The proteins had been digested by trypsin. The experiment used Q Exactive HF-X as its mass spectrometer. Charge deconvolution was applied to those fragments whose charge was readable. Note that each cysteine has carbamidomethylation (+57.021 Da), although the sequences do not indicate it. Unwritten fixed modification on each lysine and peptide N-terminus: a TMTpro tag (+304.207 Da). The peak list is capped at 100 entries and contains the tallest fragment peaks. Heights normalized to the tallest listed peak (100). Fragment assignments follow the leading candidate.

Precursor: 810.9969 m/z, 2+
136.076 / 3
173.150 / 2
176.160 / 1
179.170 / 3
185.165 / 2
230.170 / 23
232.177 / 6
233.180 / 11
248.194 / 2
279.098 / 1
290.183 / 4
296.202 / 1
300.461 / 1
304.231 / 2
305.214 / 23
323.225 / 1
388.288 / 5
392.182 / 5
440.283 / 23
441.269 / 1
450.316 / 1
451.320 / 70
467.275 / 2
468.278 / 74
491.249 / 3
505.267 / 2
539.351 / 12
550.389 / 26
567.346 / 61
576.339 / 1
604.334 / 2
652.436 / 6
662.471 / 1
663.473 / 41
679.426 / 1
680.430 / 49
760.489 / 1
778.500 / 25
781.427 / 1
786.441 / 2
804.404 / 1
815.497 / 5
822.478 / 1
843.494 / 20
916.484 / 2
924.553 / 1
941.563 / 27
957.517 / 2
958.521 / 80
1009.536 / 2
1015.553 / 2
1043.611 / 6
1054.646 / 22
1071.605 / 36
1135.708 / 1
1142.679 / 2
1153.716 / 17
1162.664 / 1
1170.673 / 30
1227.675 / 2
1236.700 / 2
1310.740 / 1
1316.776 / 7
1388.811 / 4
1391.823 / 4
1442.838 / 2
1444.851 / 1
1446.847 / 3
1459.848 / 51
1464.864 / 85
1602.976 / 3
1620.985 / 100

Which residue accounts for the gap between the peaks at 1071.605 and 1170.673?
The difference is 99.068, which corresponds to valine (V), residue mass 99.068.

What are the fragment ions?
[(136.076, "imm. Y"), (279.098, "YD internal"), (305.214, "tag ion"), (392.182, "LYD internal"), (440.283, "a1"), (451.320, "y1"), (468.278, "b1"), (491.249, "VLYD internal"), (505.267, "LYDL internal"), (539.351, "a2"), (550.389, "y2"), (567.346, "b2"), (652.436, "a3"), (663.473, "y3"), (680.430, "b3"), (760.489, "y4-H2O"), (778.500, "y4"), (815.497, "a4"), (843.494, "b4"), (941.563, "y5"), (958.521, "b5"), (1043.611, "a6"), (1054.646, "y6"), (1071.605, "b6"), (1135.708, "y7-H2O"), (1142.679, "a7"), (1153.716, "y7"), (1170.673, "b7"), (1620.985, "precursor")]

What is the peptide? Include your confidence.
  YVLYDLVK	secure